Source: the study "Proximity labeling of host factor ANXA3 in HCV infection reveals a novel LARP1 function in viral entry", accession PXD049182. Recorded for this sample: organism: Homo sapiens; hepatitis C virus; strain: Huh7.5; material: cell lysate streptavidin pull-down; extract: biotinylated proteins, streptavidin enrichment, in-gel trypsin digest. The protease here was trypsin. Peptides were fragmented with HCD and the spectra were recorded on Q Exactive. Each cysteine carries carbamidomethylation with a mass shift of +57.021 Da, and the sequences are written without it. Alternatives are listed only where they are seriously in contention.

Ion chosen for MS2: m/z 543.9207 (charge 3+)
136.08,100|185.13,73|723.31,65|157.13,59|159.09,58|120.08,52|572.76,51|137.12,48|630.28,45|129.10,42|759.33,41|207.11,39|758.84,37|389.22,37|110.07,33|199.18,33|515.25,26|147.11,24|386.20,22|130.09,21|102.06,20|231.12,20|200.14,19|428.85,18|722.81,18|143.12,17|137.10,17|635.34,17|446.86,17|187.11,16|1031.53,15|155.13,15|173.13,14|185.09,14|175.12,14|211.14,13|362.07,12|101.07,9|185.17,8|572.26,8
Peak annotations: y3 +GFR[+10.0083] = 389.22 | y6(2+) +TR[+10.0083]D = 386.20 | y8(2+) +EE = 515.25 | y9(2+) +D = 572.76 | y10(2+) +D = 630.28 | y12(2+) +AW = 758.84 | b2 +IA = 185.13 | b12(2+) = 723.31 | a2 = 157.13 | immonium E = 102.06 | immonium F = 120.08 | immonium W = 159.09
ID: IAWDDEETR[+10.0083]DGFR[+10.0083]
Chance of being right: 99%
Competing matches: nothing close
Modifications: a heavy SILAC label on R9 and a heavy SILAC label on R13
Chemical formula: C57[13C]12H100N12[15N]8O25
Calculated monoisotopic mass: 1628.7334 Da
Precursor mass error: +4.2 ppm
Intensity explained: 45%
Bonds covered: 8 of 12
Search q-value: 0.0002
Protein match: Propionyl-CoA carboxylase alpha chain, mitochondrial (PCCA, P05165)
Protein positions: 231-243
Neutral mass: 1628.740 Da